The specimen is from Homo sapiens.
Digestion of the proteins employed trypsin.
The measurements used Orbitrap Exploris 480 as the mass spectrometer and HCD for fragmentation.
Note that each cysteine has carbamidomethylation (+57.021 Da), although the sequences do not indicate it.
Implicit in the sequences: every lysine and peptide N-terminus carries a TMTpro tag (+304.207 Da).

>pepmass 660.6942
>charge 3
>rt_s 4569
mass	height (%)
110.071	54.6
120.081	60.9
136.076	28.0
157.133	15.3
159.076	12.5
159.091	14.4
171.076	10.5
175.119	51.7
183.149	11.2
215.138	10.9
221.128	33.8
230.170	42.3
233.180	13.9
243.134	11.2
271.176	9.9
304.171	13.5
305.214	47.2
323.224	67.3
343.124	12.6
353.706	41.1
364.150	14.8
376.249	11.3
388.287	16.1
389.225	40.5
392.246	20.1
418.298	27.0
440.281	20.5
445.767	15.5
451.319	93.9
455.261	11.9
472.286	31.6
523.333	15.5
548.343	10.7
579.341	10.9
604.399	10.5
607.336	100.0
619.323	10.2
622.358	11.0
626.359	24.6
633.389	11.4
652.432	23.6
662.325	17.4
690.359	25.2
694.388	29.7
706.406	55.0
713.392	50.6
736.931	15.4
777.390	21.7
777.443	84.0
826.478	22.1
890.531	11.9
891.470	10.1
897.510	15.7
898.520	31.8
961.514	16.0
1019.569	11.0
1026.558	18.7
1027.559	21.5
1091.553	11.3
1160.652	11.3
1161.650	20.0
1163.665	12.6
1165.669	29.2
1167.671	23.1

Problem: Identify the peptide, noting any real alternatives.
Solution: SSQVAIEALSAM[Oxidation]PTVR 0.99

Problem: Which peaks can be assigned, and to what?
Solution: 175.119: y1, 305.214: intact tag, 392.246: b1, 455.261: y4-NH3, 472.286: y4, 579.341: a3, 607.336: b3, 619.323: y5, 626.359: y6-CH4SO, 690.359: y6, 706.406: b4, 713.392: y7-CH4SO, 777.390: y7, 777.443: b5, 826.478: y8-CH4SO, 890.531: b6, 897.510: y9-CH4SO, 961.514: y9, 1019.569: b7, 1026.558: y10-CH4SO, 1027.559: y10-CH4SO isotope

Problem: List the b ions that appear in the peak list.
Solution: b1, b3, b4, b5, b6 and b7.

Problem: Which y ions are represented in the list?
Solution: y1, y4, y5, y6, y7 and y9.

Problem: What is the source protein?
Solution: Antigen peptide transporter 1 (TAP1, Q03518), residues 363 to 378.